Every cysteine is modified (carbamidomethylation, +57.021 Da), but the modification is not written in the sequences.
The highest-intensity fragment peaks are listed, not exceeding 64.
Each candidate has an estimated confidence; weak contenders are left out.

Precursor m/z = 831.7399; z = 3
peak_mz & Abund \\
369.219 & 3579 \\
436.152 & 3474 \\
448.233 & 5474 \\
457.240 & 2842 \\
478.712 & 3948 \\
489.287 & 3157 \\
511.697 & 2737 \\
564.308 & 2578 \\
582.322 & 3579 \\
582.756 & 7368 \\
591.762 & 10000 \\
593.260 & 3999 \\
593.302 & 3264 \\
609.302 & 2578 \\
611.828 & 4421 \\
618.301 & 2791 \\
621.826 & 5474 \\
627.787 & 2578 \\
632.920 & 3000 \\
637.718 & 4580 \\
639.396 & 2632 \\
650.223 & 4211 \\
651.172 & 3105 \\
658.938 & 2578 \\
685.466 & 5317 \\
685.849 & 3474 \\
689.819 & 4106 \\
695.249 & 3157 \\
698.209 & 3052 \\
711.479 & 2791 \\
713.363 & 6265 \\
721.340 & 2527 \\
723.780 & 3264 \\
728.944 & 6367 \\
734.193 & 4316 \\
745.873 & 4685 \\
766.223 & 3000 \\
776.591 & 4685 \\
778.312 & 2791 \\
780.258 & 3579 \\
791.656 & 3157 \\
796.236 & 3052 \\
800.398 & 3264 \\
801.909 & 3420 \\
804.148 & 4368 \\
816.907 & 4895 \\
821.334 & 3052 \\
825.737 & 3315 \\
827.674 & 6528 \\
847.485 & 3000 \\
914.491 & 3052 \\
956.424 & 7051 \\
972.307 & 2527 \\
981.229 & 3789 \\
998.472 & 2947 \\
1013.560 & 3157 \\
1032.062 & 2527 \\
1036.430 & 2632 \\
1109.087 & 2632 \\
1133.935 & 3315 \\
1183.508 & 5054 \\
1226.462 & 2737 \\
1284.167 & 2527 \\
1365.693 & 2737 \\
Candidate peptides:
#1 ILGPNSMLSVLDAPESCGYSLNR (60%)
#2 another sequence or form (40%)
Observed mass: 2492.198 Da
Labelled peaks:
591.762 y10²⁺
582.756 y10-H2O²⁺
956.424 y8
713.363 b7
478.712 y8²⁺
582.322 b6
825.737 p-H2O³⁺
564.308 b6-H2O

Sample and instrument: Protease: trypsin. Spectra from timsTOF Pro.